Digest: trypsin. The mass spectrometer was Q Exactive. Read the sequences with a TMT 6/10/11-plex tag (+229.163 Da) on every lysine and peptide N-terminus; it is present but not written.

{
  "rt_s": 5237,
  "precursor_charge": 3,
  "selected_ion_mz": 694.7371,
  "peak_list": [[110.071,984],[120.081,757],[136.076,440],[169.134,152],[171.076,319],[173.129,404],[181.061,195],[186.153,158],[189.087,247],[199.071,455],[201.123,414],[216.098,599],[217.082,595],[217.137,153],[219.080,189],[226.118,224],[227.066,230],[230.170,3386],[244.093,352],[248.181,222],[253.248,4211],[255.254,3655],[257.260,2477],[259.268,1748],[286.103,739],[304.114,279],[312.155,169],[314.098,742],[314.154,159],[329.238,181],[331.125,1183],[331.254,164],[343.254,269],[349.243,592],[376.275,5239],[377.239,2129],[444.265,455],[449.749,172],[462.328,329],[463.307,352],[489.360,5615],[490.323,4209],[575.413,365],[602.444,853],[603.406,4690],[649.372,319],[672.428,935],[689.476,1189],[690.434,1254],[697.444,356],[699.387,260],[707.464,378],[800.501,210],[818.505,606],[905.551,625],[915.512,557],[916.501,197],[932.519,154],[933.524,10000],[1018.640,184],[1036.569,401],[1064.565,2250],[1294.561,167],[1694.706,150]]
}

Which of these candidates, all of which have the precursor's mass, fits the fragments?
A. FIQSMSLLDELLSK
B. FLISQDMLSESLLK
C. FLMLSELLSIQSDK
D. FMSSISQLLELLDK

FLISQDMLSESLLK, candidate B. b and y ions that find a matching peak: 7 for A, 13 for B, 3 for C and 2 for D.

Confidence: very strong
Matched peaks:
933.52: b6
489.36: y2
376.28: y1
603.41: b3
490.32: b2
230.17: cleaved tag
1064.57: b7
377.24: b1
690.43: b4
689.48: y4
331.13: int(SQD)
672.43: b4-H2O
602.44: y3
120.08: F immonium
286.10: int(SES-H2O)
905.55: y6
818.51: b5
216.10: int(SQ)
217.08: int(SE)
349.24: a1
915.51: b6-H2O
199.07: int(SE-H2O)
201.12: int(IS)
173.13: int(IS-CO)
1036.57: a7
575.41: a3
244.09: int(QD)
462.33: a2
304.11: int(SES)
189.09: int(SE-CO)
916.50: b6-NH3
1018.64: y7